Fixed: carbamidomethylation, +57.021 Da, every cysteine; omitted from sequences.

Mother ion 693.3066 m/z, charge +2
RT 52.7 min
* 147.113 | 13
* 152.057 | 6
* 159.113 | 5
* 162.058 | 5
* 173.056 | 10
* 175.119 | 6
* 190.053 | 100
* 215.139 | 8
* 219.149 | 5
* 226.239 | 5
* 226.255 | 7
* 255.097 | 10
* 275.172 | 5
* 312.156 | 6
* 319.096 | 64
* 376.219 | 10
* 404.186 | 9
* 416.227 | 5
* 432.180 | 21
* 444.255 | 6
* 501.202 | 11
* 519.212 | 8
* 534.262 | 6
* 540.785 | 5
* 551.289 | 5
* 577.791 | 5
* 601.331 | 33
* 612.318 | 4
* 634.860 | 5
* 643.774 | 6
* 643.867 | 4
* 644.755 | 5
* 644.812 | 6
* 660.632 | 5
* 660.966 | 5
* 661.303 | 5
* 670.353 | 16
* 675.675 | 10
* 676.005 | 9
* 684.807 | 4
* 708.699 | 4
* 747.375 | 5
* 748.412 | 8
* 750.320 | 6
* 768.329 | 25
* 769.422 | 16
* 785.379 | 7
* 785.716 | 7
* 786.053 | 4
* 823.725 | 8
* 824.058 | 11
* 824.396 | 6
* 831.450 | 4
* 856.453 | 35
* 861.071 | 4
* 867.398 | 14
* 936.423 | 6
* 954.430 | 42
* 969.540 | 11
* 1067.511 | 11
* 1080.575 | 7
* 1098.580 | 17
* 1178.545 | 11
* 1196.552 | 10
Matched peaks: y1 (147.113) | a1 (162.058) | b1 (190.053) | b2-CH4SO (255.097) | y2 (275.172) | b2 (319.096) | y3 (376.219) | a3 (404.186) | b3 (432.180) | b4-H2O (501.202) | b4 (519.212) | y9²⁺ (534.262) | y5 (601.331) | parent-CH4SO²⁺ (661.303) | y6-H3PO4 (670.353) | y6-H2O (750.320) | y6 (768.329) | y7-H3PO4 (769.422) | y8-H3PO4 (856.453) | y7 (867.398) | y8-H2O (936.423) | y8 (954.430) | y9-H3PO4 (969.540) | y9 (1067.511) | y10-H3PO4 (1098.580) | y10-H2O (1178.545) | y10 (1196.552)
Sequence: [Acetyl]-M[Oxidation]ELSVS[Phospho]PQTQK
Conf.: 99%
Competing matches: nothing close
PTMs: acetylation on the N-terminus, oxidation on M1 and phosphorylation on S6
Chemical formula: C54H93N14O24PS
Calculated monoisotopic mass: 1384.5945 Da
Cleavages seen: 9 of 10
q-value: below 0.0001
Neutral mass: 1384.599 Da
Residues whose order the peaks leave open: P7-Q8

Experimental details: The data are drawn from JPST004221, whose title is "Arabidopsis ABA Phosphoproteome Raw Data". The sample comes from Arabidopsis thaliana. Experimental condition: strain: Col-0; genotype: wild type; material: shoot; treatment: abscisic acid (ABA); dose: 50 µM; time: 90 min; extract: phosphopeptide enrichment (HAMMOC). The sample was digested using trypsin. The spectra come from Q Exactive, and fragmentation was by HCD.